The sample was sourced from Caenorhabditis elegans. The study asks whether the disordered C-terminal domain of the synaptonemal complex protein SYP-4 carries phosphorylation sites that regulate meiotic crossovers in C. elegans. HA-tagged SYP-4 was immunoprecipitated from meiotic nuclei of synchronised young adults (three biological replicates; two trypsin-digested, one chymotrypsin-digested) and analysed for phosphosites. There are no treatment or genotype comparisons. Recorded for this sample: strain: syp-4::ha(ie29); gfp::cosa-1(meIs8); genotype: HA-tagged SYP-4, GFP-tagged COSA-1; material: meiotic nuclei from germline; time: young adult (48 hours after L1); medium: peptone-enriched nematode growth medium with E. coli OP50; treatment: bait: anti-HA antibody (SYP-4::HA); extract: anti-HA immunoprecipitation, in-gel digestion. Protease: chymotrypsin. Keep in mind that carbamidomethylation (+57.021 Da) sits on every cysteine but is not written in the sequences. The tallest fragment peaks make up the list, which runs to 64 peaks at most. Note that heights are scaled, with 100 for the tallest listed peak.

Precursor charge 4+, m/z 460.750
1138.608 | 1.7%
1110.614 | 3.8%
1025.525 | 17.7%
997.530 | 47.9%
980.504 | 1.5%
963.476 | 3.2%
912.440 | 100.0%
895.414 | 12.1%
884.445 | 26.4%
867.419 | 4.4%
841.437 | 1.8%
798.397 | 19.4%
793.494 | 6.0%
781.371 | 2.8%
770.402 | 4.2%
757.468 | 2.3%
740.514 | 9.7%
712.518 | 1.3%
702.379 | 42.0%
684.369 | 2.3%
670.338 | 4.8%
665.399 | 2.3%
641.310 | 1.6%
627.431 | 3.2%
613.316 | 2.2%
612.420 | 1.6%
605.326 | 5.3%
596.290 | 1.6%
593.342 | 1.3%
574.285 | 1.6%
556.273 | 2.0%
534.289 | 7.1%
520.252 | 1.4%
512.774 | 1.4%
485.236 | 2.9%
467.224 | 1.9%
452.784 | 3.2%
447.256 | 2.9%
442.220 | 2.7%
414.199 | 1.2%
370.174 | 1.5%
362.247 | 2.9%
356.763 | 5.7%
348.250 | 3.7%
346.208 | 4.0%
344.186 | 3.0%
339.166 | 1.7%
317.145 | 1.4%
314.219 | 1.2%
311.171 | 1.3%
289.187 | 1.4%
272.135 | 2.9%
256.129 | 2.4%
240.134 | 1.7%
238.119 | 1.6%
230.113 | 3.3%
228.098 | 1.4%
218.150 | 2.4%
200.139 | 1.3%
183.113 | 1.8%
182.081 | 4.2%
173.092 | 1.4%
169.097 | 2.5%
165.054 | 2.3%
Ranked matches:
1) RDGRGAGQNIIPASTGAAK, probability 99%
Modifications: none; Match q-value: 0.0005
Explained peaks: 169.097 = int PA | 200.139 = y(2)-18 | 218.150 = y(2) | 230.113 = int TGA | 238.119 = int PAS-18 | 256.129 = int PAS | 272.135 = b(2) | 289.187 = y(3) | 317.145 = int ASTG | 346.208 = y(4) | 414.199 = int PASTG | 447.256 = y(5) | 485.236 = int PASTGA | 534.289 = y(6) | 596.290 = b(6)-17 | 605.326 = y(7) | 613.316 = b(6) | 670.338 = b(7) | 684.369 = y(8)-18 | 702.379 = y(8) | 770.402 = a(8) | 781.371 = b(8)-17 | 798.397 = b(8) | 884.445 = a(9) | 895.414 = b(9)-17 | 912.440 = b(9) | 997.530 = a(10) | 1025.525 = b(10) | 1110.614 = a(11) | 1138.608 = b(11)